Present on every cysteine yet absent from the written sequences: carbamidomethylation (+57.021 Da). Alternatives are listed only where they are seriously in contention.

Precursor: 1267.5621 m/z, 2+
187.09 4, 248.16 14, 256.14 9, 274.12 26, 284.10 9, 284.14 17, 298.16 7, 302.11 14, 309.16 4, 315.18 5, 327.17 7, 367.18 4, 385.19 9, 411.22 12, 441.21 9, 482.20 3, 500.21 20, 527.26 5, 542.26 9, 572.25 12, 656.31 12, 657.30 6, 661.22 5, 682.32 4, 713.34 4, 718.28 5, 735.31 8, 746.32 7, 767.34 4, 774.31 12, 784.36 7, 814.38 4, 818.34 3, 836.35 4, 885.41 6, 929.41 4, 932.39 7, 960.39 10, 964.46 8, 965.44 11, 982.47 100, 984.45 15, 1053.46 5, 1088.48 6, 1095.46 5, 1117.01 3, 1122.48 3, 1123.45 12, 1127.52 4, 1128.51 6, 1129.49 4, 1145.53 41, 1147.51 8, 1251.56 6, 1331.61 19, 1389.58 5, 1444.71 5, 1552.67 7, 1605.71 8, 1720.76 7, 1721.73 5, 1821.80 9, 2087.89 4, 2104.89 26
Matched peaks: -
Peptide: unknown
Neutral mass: 2533.110 Da

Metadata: The sample material stems from Trichuris suis. For digestion, trypsin was used. Instrument for these spectra: Q Exactive.